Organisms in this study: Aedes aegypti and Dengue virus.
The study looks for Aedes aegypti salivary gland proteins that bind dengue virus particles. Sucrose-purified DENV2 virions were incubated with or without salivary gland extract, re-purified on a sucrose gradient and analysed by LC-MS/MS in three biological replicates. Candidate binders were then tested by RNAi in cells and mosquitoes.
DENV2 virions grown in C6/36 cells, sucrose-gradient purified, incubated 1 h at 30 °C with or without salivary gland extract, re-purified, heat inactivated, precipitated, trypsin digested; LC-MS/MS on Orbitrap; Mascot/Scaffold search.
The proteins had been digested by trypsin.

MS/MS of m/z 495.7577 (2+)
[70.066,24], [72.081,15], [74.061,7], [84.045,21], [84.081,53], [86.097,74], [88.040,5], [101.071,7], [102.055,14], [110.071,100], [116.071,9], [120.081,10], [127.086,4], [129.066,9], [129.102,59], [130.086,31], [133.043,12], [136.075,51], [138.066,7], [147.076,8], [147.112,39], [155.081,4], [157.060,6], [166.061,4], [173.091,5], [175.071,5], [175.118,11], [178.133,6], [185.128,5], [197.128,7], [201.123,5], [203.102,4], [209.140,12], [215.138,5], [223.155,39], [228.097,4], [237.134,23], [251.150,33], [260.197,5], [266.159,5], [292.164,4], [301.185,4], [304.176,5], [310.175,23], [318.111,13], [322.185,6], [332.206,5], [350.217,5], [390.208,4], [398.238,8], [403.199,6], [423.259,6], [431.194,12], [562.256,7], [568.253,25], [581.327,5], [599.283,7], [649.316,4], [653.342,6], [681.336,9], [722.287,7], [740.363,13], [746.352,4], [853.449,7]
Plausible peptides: {"HLAMDIYK": "99%"}
Modifications: none; Formula: C45H71N11O12S; Calculated mass: 989.5004 Da; Share of listed intensity explained: 66%; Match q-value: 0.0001; Precursor neutral mass: 989.501 Da; Residues whose order the peaks leave open: M4-D5
What each peak is: imm. K-NH3 at 84.081, imm. L/I at 86.097, imm. D at 88.040, imm. H at 110.071, y_1-H2O at 129.102, y_1-NH3 at 130.086, imm. Y at 136.075, y_1 at 147.112, internal LA at 185.128, a_2 at 223.155, b_2 at 251.150, y_2-H2O at 292.164, b_3-H2O at 304.176, y_2 at 310.175, internal AMD at 318.111, b_3 at 322.185, y_3 at 423.259, internal LAMD at 431.194, b_5 at 568.253, a_6 at 653.342, b_6 at 681.336, y_6 at 740.363, y_7 at 853.449